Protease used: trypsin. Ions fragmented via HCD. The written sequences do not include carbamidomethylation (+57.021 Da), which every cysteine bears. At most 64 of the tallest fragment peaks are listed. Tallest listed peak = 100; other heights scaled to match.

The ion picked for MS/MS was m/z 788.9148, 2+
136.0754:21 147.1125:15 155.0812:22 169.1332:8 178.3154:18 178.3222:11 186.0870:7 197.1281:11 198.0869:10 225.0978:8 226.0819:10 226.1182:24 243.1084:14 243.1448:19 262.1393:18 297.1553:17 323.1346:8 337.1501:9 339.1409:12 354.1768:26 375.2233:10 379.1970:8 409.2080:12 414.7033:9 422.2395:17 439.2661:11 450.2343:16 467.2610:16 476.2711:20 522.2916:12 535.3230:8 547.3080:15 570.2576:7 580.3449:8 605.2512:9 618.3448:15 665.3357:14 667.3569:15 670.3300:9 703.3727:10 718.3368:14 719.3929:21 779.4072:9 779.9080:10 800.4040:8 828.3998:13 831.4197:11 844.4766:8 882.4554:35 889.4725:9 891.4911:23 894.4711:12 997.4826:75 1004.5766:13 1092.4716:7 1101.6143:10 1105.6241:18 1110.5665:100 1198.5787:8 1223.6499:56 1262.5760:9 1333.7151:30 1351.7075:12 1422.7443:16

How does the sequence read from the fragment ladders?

The precursor appears at m/z 788.9148 with charge 2+; its neutral mass is 1575.815 Da.

Here is the y series, read from the C-terminus and starting from water plus a proton (19.018):
y1 147.1125: +128.0947 = K
y2 262.1393: +115.0268 = D
y3 375.2233: +113.0840 = L/I
y4 476.2711: +101.0478 = T
y5 547.3080: +71.0369 = A
y6 618.3448: +71.0368 = A
y7 719.3929: +101.0481 = T
y8 882.4554: +163.0625 = Y
y9 997.4826: +115.0272 = D
y10 1110.5665: +113.0839 = L/I
y11 1223.6499: +113.0834 = L/I
y12 1351.7075: +128.0576 = Q
y13 1422.7443: +71.0368 = A
From: last y ion; to: whole peptide (MH+); difference: 154.08 = possibly G + P (order not shown)

The b series is read from the N-terminus and starts from a proton (1.007):
b2 155.0812: +154.0739 = possibly G + P (order not shown)
b3 226.1182: +71.0370 = A
b4 354.1768: +128.0586 = Q
b5 467.2610: +113.0842 = L/I
b6 580.3449: +113.0839 = L/I

Partial sequence: [154.0739]AQLLDYTAATLDK. Each L may be isoleucine.

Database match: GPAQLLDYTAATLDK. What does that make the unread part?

154.0739 = GP (calculated 154.074)
The whole peptide comes to 1575.814 Da, against 1575.815 measured.

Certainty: 0.99
Marked peaks: 136.0754 [imm Y], 147.1125 [y1], 155.0812 [b2], 226.1182 [b3], 262.1393 [y2], 297.1553 [internal-PAQ], 337.1501 [b4-NH3], 354.1768 [b4], 375.2233 [y3], 439.2661 [a5], 450.2343 [b5-NH3], 467.2610 [b5], 476.2711 [y4], 547.3080 [y5], 580.3449 [b6], 618.3448 [y6], 667.3569 [y12-H2O^2+], 719.3929 [y7], 779.9080 [precursor-H2O^2+], 882.4554 [y8], 997.4826 [y9], 1110.5665 [y10], 1223.6499 [y11], 1351.7075 [y12], 1422.7443 [y13]